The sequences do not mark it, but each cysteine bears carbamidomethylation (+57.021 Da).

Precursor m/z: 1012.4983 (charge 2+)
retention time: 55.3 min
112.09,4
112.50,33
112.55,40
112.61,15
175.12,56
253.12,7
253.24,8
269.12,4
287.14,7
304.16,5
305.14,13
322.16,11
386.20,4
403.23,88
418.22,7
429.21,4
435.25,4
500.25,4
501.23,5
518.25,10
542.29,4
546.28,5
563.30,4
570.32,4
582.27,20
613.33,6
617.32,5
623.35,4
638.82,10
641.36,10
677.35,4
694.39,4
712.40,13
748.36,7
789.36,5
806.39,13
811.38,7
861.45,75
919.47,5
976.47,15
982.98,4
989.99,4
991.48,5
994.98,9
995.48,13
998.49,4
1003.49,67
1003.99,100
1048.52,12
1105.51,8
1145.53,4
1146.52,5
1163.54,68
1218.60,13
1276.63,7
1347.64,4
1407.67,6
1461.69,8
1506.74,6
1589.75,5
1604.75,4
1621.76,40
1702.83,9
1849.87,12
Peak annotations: 175.12 (y1 +R), 304.16 (y2 +E), 403.23 (y3 +V), 518.25 (y4 +D), 617.32 (y5 +V), 748.36 (y6 +M), 861.45 (y7 +L), 976.47 (y8 +D), 1105.51 (y9 +E), 1218.60 (y10 +I), 1347.64 (y11 +E), 1461.69 (y12 +N), 1589.75 (y13 +Q), 1702.83 (y14 +L), 322.16 (b2 +[+27.9949]-HR), 435.25 (b3 +L), 563.30 (b4 +Q), 677.35 (b5 +N), 806.39 (b6 +E), 919.47 (b7 +I), 1048.52 (b8 +E), 1163.54 (b9 +D), 582.27 (b9++), 1276.63 (b10 +L), 638.82 (b10++), 1407.67 (b11 +M), 1506.74 (b12 +V), 1621.76 (b13 +D), 811.38 (b13++), 1849.87 (b15 +VE), 287.14 (y2-NH3), 386.20 (y3-NH3), 500.25 (y4-H2O), 501.23 (y4-NH3), 305.14 (b2-NH3), 418.22 (b3-NH3), 546.28 (b4-NH3), 789.36 (b6-NH3), 1145.53 (b9-H2O), 1146.52 (b9-NH3), 1604.75 (b13-NH3), 1003.49 (prec-H2O++), 1003.99 (prec-NH3++), 112.09 (R-NH3 immonium)
Sequences that fit: {"[+27.9949]-HRLQNEIEDLMVDVER": "80%", "another sequence or form": "20%"}
Observed mass: 2022.982 Da

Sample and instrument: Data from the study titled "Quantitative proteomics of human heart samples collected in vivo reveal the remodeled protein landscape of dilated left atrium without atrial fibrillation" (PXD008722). This sample is of Homo sapiens origin. Recorded for this sample: material: right atrium biopsy; clinical group: mitral valve regurgitation; fraction: 2. Protease for the digest: trypsin. Instrument: Q Exactive, HCD.